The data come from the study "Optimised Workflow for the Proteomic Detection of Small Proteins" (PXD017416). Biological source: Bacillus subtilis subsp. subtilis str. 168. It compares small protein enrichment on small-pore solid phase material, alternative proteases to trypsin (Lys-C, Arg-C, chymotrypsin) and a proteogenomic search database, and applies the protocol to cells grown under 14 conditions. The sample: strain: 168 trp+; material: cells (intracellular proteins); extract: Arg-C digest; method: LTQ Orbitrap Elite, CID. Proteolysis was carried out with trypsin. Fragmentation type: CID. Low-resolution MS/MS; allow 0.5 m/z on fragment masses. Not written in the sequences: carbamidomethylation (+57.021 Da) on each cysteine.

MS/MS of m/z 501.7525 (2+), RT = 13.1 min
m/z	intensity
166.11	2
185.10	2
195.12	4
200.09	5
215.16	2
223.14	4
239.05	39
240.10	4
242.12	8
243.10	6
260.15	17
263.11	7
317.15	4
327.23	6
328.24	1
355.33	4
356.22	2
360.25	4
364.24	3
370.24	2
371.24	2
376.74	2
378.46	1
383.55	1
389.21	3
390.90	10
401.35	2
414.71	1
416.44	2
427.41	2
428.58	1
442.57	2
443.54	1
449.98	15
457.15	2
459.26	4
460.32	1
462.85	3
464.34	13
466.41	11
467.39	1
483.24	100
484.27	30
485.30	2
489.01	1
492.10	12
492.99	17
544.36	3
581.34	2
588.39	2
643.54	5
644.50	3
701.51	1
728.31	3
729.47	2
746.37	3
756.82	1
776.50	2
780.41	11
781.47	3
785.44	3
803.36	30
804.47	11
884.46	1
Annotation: 223.14: y2 +FG, 360.25: y3 +H, 459.26: y4 +V, 746.37: y7 +GTE, 803.36: y8 +G, 466.41: y9++ +K, 200.09: b2 +AK, 544.36: b6, 780.41: b8 +VH, 390.90: b8++, 464.34: b9++ +F, 728.31: y7-H2O, 785.44: y8-H2O, 239.05: b3-H2O, 492.99: precursor-H2O++, 460.32: y4 isotope, 729.47: y7-H2O isotope, 781.47: b8 isotope, 804.47: y8 isotope
Proposed peptides: {"AKGGTEVHFG": "very strong"}
Formula: C44H67N13O14
Mass error: -2.6 ppm
Intensity explained: 39%
Backbone bonds with an ion: 7 of 9
Protein's organism: Bacillus subtilis